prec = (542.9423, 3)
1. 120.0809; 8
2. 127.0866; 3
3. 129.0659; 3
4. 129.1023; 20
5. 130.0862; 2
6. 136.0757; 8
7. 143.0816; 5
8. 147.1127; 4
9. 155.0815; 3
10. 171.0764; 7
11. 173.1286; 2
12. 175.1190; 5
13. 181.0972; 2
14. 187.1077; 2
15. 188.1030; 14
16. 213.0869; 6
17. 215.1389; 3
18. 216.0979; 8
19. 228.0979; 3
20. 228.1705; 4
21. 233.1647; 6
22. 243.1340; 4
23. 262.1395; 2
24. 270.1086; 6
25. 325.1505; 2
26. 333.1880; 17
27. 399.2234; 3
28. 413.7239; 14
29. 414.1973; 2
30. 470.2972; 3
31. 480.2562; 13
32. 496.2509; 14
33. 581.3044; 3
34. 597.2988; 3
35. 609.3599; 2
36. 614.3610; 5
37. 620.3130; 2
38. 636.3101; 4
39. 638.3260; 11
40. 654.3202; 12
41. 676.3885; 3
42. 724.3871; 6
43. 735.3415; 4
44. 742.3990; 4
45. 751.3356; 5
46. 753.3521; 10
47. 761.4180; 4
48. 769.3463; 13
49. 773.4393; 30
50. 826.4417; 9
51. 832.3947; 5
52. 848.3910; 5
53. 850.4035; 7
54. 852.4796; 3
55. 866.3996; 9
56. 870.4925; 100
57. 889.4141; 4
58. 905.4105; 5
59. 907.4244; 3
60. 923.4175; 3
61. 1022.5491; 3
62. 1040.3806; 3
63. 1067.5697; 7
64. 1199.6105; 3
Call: VKIEYAGP(+15.99)DGTFGTR
ID confidence: 0.70
Precursor neutral mass: 1625.805 Da
Ion assignments: {"y1": 175.1190, "y3": 333.1880, "y4": 480.2562, "y5": 581.3044, "y6": 638.3260, "y7": 753.3521, "y8": 866.3996, "y9": 923.4175, "b2": 228.1705, "b4": 470.2972, "b7": 761.4180, "y6-H2O": 620.3130, "y7-H2O": 735.3415, "y8-H2O": 848.3910, "y9-H2O": 905.4105, "immonium F": 120.0809, "immonium Y": 136.0757}

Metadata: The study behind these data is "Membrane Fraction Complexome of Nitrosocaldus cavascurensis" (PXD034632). The sample was sourced from Candidatus Nitrosocaldus cavascurensis. Sample conditions: material: cell membrane fraction; medium: freshwater medium with 1 mM ammonium chloride and 1 mM pyruvate; setting: bioreactor batch culture at 68 °C, pH 7.0; extract: n-dodecyl-beta-D-maltoside solubilized membrane proteins, blue-native PAGE gel bands. For digestion, trypsin was used. Mass spectrometer used: Q Exactive HF. Processing: isotope clusters collapsed and converted to charge 1; other peaks left as measured.